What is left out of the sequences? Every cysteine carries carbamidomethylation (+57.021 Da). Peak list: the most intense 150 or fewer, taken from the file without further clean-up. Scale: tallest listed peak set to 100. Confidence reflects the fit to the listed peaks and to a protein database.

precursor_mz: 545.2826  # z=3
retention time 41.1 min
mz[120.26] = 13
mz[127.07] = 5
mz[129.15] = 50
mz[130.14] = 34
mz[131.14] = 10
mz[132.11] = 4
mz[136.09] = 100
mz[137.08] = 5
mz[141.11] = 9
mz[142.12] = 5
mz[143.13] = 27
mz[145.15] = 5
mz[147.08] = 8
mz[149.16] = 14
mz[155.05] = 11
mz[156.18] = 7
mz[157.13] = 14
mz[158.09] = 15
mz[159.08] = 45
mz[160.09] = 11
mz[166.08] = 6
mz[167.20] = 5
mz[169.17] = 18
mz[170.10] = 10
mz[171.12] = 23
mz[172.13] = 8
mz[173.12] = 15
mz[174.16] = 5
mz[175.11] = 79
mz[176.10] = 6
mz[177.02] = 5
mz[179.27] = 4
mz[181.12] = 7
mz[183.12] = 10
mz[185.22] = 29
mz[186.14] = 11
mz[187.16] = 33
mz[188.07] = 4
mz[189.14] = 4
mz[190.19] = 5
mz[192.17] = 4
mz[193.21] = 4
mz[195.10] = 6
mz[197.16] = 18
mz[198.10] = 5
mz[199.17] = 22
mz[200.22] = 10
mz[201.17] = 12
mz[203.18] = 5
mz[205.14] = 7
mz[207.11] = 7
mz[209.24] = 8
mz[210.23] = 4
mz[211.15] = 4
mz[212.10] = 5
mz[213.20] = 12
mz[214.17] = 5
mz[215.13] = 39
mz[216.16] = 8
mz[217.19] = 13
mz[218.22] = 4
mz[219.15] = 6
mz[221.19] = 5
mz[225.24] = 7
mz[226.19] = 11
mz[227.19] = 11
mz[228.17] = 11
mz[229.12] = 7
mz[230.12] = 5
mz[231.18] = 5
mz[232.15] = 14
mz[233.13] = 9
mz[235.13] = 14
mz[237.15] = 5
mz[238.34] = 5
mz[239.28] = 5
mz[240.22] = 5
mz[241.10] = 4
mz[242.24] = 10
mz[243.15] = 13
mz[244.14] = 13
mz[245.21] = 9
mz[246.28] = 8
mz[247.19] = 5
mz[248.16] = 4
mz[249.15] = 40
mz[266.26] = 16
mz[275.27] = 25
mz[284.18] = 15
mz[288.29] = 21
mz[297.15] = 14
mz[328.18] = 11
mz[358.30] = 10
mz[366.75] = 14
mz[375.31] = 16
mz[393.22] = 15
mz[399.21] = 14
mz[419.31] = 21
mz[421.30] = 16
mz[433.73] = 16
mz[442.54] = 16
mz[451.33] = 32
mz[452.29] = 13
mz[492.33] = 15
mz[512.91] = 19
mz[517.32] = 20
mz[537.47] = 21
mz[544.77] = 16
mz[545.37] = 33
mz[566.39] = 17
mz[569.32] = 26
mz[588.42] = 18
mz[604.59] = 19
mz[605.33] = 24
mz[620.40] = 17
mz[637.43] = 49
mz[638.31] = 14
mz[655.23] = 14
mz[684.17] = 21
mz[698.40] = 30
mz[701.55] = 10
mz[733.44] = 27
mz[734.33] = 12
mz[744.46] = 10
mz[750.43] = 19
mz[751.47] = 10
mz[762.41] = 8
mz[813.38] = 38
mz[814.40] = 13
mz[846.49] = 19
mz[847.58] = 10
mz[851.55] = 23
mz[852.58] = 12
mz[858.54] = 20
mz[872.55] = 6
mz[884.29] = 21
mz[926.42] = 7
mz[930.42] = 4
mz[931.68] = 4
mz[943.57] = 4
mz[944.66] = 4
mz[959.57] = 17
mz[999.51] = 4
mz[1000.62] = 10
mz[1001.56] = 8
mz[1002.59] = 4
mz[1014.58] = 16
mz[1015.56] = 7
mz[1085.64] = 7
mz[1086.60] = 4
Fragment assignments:
mz,ion
136.09,Y immonium
157.13,y1-H2O
175.11,y1
209.24,b2-NH3
226.19,b2
288.29,y2
451.33,y3
452.29,y3 isotope
566.39,y4
620.40,b6
637.43,y5
638.31,y5 isotope
733.44,y6-NH3
734.33,y6-NH3 isotope
750.43,y6
751.47,y6 isotope
851.55,y7
852.58,y7 isotope
1014.58,y8
1015.56,y8 isotope
1085.64,y9
1086.60,y9 isotope
Likeliest peptide: KPGEHAYTIADYIR (high, 99%)
Chemical formula: C74H112N20O22; Bonds covered: 10 of 13; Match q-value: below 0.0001; Observed mass: 1632.826 Da; Order not shown by the fragments: K1-P2, G3-H5

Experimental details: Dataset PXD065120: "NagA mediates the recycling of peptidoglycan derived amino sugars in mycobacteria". The sample was taken from Mycolicibacterium smegmatis. Sample conditions: material: whole cells; medium: Middlebrook 7H9; time: mid-exponential phase (OD600 0.8); genotype: wild type. Proteins were cut into peptides with trypsin. The measurements were made on Orbitrap Fusion. Expect fragment mass errors of up to 0.5 m/z.